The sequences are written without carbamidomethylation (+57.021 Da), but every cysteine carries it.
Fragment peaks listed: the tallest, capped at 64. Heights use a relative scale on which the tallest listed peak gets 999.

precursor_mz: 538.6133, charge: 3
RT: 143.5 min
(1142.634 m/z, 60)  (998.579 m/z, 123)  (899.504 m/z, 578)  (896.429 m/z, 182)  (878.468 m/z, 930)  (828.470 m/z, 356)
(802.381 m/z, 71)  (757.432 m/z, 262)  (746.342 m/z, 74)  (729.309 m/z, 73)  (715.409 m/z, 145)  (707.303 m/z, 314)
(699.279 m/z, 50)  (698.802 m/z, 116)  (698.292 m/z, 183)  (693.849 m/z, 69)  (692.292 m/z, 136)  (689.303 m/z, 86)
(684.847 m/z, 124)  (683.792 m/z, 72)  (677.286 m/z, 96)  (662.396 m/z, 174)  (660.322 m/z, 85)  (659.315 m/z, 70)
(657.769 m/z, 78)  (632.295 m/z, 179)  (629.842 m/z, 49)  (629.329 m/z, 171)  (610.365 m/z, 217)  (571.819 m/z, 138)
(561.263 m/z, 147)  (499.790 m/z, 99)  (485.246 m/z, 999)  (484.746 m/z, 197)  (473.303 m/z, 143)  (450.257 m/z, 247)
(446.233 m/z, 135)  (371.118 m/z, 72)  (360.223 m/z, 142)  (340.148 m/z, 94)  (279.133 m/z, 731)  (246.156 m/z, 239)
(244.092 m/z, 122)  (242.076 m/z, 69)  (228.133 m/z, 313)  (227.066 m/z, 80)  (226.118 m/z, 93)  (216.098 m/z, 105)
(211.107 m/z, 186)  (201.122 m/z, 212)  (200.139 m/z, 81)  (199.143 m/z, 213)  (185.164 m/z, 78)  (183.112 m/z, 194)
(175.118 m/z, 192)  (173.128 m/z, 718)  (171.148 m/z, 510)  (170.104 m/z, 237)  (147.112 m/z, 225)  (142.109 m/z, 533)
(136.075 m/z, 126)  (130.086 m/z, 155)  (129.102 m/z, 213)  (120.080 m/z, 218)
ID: LNEDGSVAAFHIGGVK (almost certain)
PTMs: none
Calculated monoisotopic mass: 1612.8209 Da
Precursor mass error: -1.8 ppm
Explained intensity: 33%
Cleavages seen: 11 of 15
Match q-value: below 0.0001
Peaks accounted for:
(1142.634 m/z, 60)[y(12)]  (998.579 m/z, 123)[y(10)]  (899.504 m/z, 578)[y(9)]  (896.429 m/z, 182)[unassigned]  (878.468 m/z, 930)[unassigned]  (828.470 m/z, 356)[y(8)]
(802.381 m/z, 71)[unassigned]  (757.432 m/z, 262)[y(7)]  (746.342 m/z, 74)[unassigned]  (729.309 m/z, 73)[unassigned]  (715.409 m/z, 145)[unassigned]  (707.303 m/z, 314)[unassigned]
(699.279 m/z, 50)[unassigned]  (698.802 m/z, 116)[unassigned]  (698.292 m/z, 183)[b(7)-NH3]  (693.849 m/z, 69)[y(14) 2+]  (692.292 m/z, 136)[unassigned]  (689.303 m/z, 86)[unassigned]
(684.847 m/z, 124)[y(14)-H2O 2+]  (683.792 m/z, 72)[unassigned]  (677.286 m/z, 96)[unassigned]  (662.396 m/z, 174)[unassigned]  (660.322 m/z, 85)[unassigned]  (659.315 m/z, 70)[unassigned]
(657.769 m/z, 78)[unassigned]  (632.295 m/z, 179)[unassigned]  (629.842 m/z, 49)[unassigned]  (629.329 m/z, 171)[y(13) 2+]  (610.365 m/z, 217)[y(6)]  (571.819 m/z, 138)[y(12) 2+]
(561.263 m/z, 147)[unassigned]  (499.790 m/z, 99)[y(10) 2+]  (485.246 m/z, 999)[unassigned]  (484.746 m/z, 197)[unassigned]  (473.303 m/z, 143)[y(5)]  (450.257 m/z, 247)[y(9) 2+]
(446.233 m/z, 135)[unassigned]  (371.118 m/z, 72)[unassigned]  (360.223 m/z, 142)[y(4)]  (340.148 m/z, 94)[b(3)-NH3]  (279.133 m/z, 731)[unassigned]  (246.156 m/z, 239)[unassigned]
(244.092 m/z, 122)[unassigned]  (242.076 m/z, 69)[unassigned]  (228.133 m/z, 313)[b(2)]  (227.066 m/z, 80)[unassigned]  (226.118 m/z, 93)[unassigned]  (216.098 m/z, 105)[unassigned]
(211.107 m/z, 186)[b(2)-NH3]  (201.122 m/z, 212)[unassigned]  (200.139 m/z, 81)[a(2)]  (199.143 m/z, 213)[unassigned]  (185.164 m/z, 78)[unassigned]  (183.112 m/z, 194)[unassigned]
(175.118 m/z, 192)[unassigned]  (173.128 m/z, 718)[unassigned]  (171.148 m/z, 510)[unassigned]  (170.104 m/z, 237)[unassigned]  (147.112 m/z, 225)[y(1)]  (142.109 m/z, 533)[unassigned]
(136.075 m/z, 126)[unassigned]  (130.086 m/z, 155)[y(1)-NH3]  (129.102 m/z, 213)[y(1)-H2O]  (120.080 m/z, 218)[immonium F]

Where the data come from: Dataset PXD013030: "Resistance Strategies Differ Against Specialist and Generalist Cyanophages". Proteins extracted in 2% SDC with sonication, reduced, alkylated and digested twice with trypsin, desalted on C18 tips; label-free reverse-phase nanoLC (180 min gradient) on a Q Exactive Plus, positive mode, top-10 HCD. Sample details: organism: Synechococcus; treatment: cyanophage infection. Peptides were produced with trypsin as the protease. These are HCD spectra.